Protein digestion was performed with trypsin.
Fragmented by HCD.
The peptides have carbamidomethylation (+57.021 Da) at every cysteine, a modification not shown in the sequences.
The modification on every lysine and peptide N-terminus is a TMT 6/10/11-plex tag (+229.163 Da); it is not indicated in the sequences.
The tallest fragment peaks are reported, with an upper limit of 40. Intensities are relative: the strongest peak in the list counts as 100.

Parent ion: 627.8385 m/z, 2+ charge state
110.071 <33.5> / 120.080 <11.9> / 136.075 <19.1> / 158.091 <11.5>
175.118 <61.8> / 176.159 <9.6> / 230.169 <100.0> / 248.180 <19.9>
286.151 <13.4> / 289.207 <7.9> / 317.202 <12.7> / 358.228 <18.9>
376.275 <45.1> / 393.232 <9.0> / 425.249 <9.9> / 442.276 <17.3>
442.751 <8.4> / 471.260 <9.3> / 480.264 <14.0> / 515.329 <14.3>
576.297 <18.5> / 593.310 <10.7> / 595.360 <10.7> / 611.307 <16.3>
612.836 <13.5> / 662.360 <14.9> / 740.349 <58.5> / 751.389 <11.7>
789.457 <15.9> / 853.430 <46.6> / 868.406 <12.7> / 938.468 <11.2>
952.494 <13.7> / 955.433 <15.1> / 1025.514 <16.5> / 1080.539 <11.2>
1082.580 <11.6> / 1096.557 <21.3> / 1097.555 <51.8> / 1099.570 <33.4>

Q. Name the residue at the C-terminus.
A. Arginine (R)

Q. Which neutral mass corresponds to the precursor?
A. Taking the proton mass 1.00728 off the m/z and then multiplying by 2 gives 1253.662 Da.

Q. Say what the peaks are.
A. 175.12: y_1, 515.33: y_4, 938.47: y_7, 317.20: b_1, 480.26: b_2, 611.31: b_3, 740.35: b_4, 853.43: b_5, 952.49: b_6, 1080.54: b_7, 158.09: y_1-NH3, 286.15: y_2-NH3, 289.21: a_1, 136.08: Y immonium, 230.17: intact tag

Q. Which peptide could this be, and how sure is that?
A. SYMELVQR
Match confidence: firm
Could also be: none

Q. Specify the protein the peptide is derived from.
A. Protein CIP2A (Cip2a, Q8BWY9, Mus musculus), residues 732 to 739.

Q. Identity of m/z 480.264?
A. Assignment for m/z 480.264: b_2, i.e. the first 2 residues (SY), charge 1+.

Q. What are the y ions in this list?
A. y1, y4 and y7.

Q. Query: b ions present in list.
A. b1, b2, b3, b4, b5, b6 and b7.